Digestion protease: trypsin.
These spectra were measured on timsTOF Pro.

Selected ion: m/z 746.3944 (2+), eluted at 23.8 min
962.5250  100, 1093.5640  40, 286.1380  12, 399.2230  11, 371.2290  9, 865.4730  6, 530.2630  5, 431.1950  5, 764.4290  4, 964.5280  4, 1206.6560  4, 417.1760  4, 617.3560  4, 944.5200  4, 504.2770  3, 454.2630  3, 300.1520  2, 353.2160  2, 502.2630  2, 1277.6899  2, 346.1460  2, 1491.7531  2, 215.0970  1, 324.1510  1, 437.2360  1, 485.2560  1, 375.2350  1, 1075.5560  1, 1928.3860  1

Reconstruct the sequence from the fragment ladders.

Taking the precursor at m/z 746.3944 with its charge of 2+, we get a neutral mass of 1490.774 Da.

y series, read from the C-terminus, beginning at water plus a proton (19.018):
y ion 375.2350: +356.2172 = a gap (residues unknown)
y ion 504.2770: +129.0420 = E
y ion 617.3560: +113.0790 = L/I
y ion 764.4290: +147.0730 = F
y ion 865.4730: +101.0440 = T
y ion 962.5250: +97.0520 = P
y ion 1093.5640: +131.0390 = M
y ion 1206.6560: +113.0920 = L/I
y ion 1277.6899: +71.0339 = A
Going from the last y ion to the whole peptide (MH+): 214.09 = maybe D + V; order not shown

Here is the b series, read from the N-terminus and starting from a proton (1.007):
b ion 286.1380: +285.1307 = maybe E + R, or V + W; order not shown
b ion 399.2230: +113.0850 = L/I
b ion 530.2630: +131.0400 = M

So far the sequence reads <214.09>ALMPTFLE<356.2172>, with masses in place of the unread parts. I and L are not distinguished.

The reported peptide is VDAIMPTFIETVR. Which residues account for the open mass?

VD accounts for the 214.09 gap (calc. 214.095).
TVR accounts for the 356.2172 gap (calc. 356.217).
Total: 1490.780 Da calculated, 1490.774 Da from the precursor.

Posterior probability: 0.99
Fragment assignments:
mz,ion
286.1380,b(3)
300.1520,DAI internal
371.2290,a(4)
375.2350,y(3)
399.2230,b(4)
431.1950,DAIM internal
504.2770,y(4)
530.2630,b(5)
617.3560,y(5)
764.4290,y(6)
865.4730,y(7)
944.5200,y(8)-H2O
962.5250,y(8)
1075.5560,y(9)-H2O
1093.5640,y(9)
1206.6560,y(10)
1277.6899,y(11)